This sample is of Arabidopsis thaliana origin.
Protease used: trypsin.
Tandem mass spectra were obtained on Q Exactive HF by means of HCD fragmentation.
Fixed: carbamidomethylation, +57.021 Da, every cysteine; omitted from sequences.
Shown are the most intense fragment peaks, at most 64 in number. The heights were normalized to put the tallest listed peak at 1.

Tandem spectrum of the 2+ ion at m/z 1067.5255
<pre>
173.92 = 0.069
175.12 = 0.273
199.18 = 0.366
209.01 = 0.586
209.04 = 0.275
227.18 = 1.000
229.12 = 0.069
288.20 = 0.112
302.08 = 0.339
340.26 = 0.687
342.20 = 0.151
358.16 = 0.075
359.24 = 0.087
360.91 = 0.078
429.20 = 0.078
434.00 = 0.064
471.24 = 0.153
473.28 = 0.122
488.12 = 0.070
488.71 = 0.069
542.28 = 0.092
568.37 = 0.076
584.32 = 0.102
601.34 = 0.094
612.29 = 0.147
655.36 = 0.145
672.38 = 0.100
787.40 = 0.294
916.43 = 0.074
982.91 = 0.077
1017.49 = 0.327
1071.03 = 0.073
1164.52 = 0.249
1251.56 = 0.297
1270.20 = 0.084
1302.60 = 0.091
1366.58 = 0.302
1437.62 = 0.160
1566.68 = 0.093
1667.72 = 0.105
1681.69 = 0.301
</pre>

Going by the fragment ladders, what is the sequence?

The precursor sits at m/z 1067.5255 with charge 2+, so the neutral mass is 2133.036 Da.

Start at 19.018 (water plus a proton) and follow the y series from the C-terminus:
y1 175.12: +156.10 = R
y2 288.20: +113.08 = L/I
y3 359.24: +71.04 = A
y4 473.28: +114.04 = N
y5 601.34: +128.06 = Q
y6 672.38: +71.04 = A
y7 787.40: +115.02 = D
y9 1017.49: +230.09 = possibly E + T, or M + V (order not shown)
y10 1164.52: +147.03 = M(+15.99)
y11 1251.56: +87.04 = S
y12 1366.58: +115.02 = D
y13 1437.62: +71.04 = A
y14 1566.68: +129.06 = E
Between the last y ion and the whole peptide (MH+): 567.36 = a gap, not read here

b series | from N-terminus | start H+ (1.007):
b2 227.18: +226.17 = perhaps L/I + L/I
b3 340.26: +113.08 = L/I
b5 568.37: +228.11 = possibly D + L/I, or E + V, or M + P (order not shown)

Combined: [226.17 Da]L[228.11 Da]EADSM(+15.99)[230.09 Da]DAQNALR. These steps give only the mass of each gap. Leu and Ile weigh the same, so both are written L.

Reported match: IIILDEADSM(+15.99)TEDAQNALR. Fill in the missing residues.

II weighs 226.168, for the gap of 226.17.
LD weighs 228.111, for the gap of 228.11.
TE weighs 230.090, for the gap of 230.09.
The peptide's calculated mass is 2133.026 Da.

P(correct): 0.99
Explained peaks:
* 175.12 = y1+ +R
* 288.20 = y2+ +L
* 359.24 = y3+ +A
* 473.28 = y4+ +N
* 601.34 = y5+ +Q
* 672.38 = y6+ +A
* 787.40 = y7+ +D
* 1017.49 = y9+ +TE
* 1164.52 = y10+ +M(+15.99)
* 1251.56 = y11+ +S
* 1366.58 = y12+ +D
* 1437.62 = y13+ +A
* 1566.68 = y14+ +E
* 1681.69 = y15+ +D
* 227.18 = b2+ +II
* 340.26 = b3+ +I
* 568.37 = b5+ +LD
* 584.32 = y5-NH3+
* 655.36 = y6-NH3+
* 199.18 = a2+
* 229.12 = LD internal
* 342.20 = ILD internal
* 358.16 = LDE internal
* 429.20 = LDEA internal
* 471.24 = ILDE internal